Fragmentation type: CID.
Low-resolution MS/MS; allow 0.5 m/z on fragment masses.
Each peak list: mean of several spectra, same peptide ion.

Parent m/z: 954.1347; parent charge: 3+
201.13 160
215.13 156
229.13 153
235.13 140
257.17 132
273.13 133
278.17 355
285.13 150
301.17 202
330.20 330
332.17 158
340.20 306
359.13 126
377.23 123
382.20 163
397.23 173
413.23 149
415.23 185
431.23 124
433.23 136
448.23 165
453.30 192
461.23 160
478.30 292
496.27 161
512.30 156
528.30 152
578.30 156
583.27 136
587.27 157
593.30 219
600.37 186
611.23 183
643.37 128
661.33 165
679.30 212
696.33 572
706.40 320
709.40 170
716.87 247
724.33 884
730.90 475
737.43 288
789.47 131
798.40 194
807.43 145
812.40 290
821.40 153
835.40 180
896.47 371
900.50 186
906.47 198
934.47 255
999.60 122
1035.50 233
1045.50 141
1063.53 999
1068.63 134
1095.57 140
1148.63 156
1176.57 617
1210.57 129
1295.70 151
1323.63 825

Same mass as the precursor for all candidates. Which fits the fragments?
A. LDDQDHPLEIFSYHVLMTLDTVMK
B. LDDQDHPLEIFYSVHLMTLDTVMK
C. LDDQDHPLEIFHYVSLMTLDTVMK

C, i.e. LDDQDHPLEIFHYVSLMTLDTVMK. The counts of b and y ions that match are 15 for A, 15 for B and 17 for C.

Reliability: 99%
What each peak is: 278.17 [y2] | 377.23 [y3] | 478.30 [y4] | 593.30 [y5] | 706.40 [y6] | 807.43 [y7] | 229.13 [b2] | 587.27 [b5] | 724.33 [b6] | 821.40 [b7] | 934.47 [b8] | 1063.53 [b9] | 1176.57 [b10] | 1323.63 [b11] | 730.90 [b12++] | 812.40 [b13++] | 461.23 [y4-NH3] | 789.47 [y7-H2O] | 1045.50 [b9-H2O] | 896.47 [b15-H2O++] | 201.13 [a2] | 696.33 [a6] | 906.47 [a8] | 1035.50 [a9]